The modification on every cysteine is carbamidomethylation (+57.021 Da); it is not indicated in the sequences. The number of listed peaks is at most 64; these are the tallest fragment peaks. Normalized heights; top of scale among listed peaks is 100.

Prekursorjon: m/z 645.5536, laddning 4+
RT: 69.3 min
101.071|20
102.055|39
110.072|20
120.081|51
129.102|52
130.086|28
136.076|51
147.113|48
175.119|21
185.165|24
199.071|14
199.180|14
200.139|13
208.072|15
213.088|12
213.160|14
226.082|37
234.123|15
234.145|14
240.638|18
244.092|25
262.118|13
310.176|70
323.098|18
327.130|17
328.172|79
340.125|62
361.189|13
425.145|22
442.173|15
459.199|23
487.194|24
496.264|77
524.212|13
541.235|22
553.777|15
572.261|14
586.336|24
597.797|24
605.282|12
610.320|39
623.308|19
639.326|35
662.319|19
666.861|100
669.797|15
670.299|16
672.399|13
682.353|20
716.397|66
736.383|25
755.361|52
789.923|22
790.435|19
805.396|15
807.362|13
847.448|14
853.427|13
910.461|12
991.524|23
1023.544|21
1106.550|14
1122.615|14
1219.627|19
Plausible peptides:
* RGNPM[Oxidation]SEQGVHEFQTEIEM[Oxidation]LSK: 0.90
Theoretical neutral mass: 2578.1792 Da
Intensity explained: 25%
Observed mass: 2578.185 Da
Annotated peaks: y1 (147.11), y2 (234.15), y5 (623.31), b3 (328.17), b5 (572.26), b12^2 (669.80), b14^2 (807.36), y1-H2O (129.10), y1-NH3 (130.09), imm. Q (101.07), imm. E (102.06), imm. H (110.07), imm. F (120.08), b12^2+i (670.30)

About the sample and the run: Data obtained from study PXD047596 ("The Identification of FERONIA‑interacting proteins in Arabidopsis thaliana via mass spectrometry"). Sample organism: Arabidopsis thaliana. The proteins underwent trypsin digestion. Fragment spectra were generated by HCD and measured on Q Exactive HF-X.